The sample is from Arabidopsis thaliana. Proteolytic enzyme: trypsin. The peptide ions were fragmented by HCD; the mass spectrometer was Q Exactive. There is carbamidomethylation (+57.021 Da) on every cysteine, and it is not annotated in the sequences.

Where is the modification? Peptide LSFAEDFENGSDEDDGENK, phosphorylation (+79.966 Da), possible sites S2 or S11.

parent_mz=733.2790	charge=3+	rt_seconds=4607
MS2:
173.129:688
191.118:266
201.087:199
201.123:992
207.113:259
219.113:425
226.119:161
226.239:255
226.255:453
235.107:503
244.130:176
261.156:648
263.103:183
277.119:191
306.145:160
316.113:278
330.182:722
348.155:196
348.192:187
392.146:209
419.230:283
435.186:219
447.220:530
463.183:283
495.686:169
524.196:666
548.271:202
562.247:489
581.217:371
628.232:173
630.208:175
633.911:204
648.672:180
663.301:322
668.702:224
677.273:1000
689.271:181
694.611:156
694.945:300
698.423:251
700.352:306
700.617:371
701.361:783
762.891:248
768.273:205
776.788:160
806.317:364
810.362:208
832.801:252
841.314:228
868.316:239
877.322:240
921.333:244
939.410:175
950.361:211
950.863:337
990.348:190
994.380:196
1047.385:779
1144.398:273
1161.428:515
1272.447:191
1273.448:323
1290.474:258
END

Putting the modification on S11 matches b2 at 201.123, b4 at 419.230 and b6 at 663.301; putting it on S2 does not. The modification resides on S11; written in full, LSFAEDFENGS(ph)DEDDGENK.

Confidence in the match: good, 90%
Peaks accounted for: y2 261.156, y4 447.220, y5 562.247, y6 677.273, y7 806.317, y11^2 630.208, b2 201.123, b3 348.192, b4 419.230, b5 548.271, b6 663.301, b7 810.362, b8 939.410, y2-NH3 244.130, y9-H3PO4^2 495.686, y10-H3PO4 1047.385, y10-H3PO4^2 524.196, y11-H3PO4 1161.428, y11-H3PO4^2 581.217, y12-H3PO4 1290.474, y14-H3PO4^2 776.788, y15-H3PO4^2 841.314, y17-H3PO4^2 950.361, b3-H2O 330.182, a2 173.129, prec-H3PO4^3 700.617, int. FA-CO 191.118, int. AE 201.087, int. SF-CO 207.113, int. FA 219.113, int. SF 235.107, int. DF 263.103, int. FE 277.119, int. SFA 306.145, int. AED 316.113, int. FAE 348.155, int. EDF 392.146, int. SFAE 435.186, int. FAED 463.183, y17-H3PO4^2+i 950.863